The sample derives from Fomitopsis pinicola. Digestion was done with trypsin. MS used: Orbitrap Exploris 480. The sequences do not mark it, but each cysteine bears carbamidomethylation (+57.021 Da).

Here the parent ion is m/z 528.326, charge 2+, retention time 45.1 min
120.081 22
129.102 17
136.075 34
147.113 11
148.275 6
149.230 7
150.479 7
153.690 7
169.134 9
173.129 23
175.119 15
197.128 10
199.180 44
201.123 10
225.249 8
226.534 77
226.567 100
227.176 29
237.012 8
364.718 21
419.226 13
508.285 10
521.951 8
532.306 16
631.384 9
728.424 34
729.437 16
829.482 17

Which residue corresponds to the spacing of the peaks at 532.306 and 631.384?
The peaks are 99.078 apart, matching valine (V) with residue mass 99.068.

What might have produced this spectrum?
LLTPVLNSAK (0.99)

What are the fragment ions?
* 147.113 = y1
* 419.226 = y4
* 532.306 = y5
* 631.384 = y6
* 728.424 = y7
* 364.718 = y7 2+
* 829.482 = y8
* 227.176 = b2
* 129.102 = y1-H2O
* 201.123 = y2-NH3
* 199.180 = a2